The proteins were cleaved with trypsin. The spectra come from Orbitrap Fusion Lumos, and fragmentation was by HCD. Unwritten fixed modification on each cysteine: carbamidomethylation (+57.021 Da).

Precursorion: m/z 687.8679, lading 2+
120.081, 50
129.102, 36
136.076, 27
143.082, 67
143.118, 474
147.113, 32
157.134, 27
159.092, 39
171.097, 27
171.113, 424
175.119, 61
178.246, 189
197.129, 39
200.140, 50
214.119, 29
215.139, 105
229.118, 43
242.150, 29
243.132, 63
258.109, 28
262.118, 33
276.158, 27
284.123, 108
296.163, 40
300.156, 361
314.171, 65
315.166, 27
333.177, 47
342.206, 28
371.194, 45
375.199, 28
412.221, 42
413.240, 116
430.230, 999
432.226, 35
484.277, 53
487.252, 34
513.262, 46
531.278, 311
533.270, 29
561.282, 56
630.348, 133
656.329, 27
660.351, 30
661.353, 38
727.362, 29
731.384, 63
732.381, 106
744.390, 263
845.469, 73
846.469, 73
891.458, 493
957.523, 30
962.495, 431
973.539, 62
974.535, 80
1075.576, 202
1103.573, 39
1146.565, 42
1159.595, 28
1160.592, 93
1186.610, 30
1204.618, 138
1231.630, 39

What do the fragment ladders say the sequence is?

Neutral mass 1373.721 Da (precursor m/z 687.8679, 2+).

y ions in order from the C-terminus, measured from water plus a proton (19.018):
y1 147.113: +128.095 = K
y2 276.158: +129.045 = E
y3 333.177: +57.019 = G
y4 430.230: +97.053 = P
y5 531.278: +101.048 = T
y6 630.348: +99.070 = V
y7 744.390: +114.042 = N
y8 891.458: +147.068 = F
y9 962.495: +71.037 = A
y10 1075.576: +113.081 = L/I
y11 1204.618: +129.042 = E
From the final y ion to the whole peptide (MH+): 170.11 = a mass that would fit A + V, or G + L/I

In the b series, reading runs from the N-terminus and begins at a proton (1.007):
b2 171.113: +170.106 = a mass that would fit A + V, or G + L/I
b3 300.156: +129.043 = E
b4 413.240: +113.084 = L/I
b5 484.277: +71.037 = A

What the steps support is {170.106}ELAFNVTPGEK; they leave the rest open. Read L as L or I.

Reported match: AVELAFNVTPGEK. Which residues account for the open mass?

- AV: calculated 170.106, observed 170.106
Calculated mass 1373.719 Da; observed 1373.721 Da.

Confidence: almost certain
Assignments: 120.081 -> immonium F, 129.102 -> y1-H2O, 143.118 -> a2, 147.113 -> y1, 171.113 -> b2, 215.139 -> int(EL-CO), 229.118 -> int(VE), 243.132 -> int(EL), 262.118 -> int(FN), 276.158 -> y2, 284.123 -> int(PGE), 296.163 -> int(ELA-H2O), 300.156 -> b3, 314.171 -> int(ELA), 315.166 -> y3-H2O, 333.177 -> y3, 412.221 -> y4-H2O, 413.240 -> b4, 430.230 -> y4, 432.226 -> int(AFNV), 484.277 -> b5, 513.262 -> y5-H2O, 531.278 -> y5, 630.348 -> y6, 727.362 -> y7-NH3, 744.390 -> y7, 891.458 -> y8, 962.495 -> y9, 1075.576 -> y10, 1186.610 -> y11-H2O, 1204.618 -> y11
Another precursor seems to contribute: AAAGEQLAVWAER (2+, m/z 686.35): 143.082 -> b2, 175.119 -> y1, 214.119 -> b3, 375.199 -> y3, 561.282 -> y4, 660.351 -> y5, 731.384 -> y6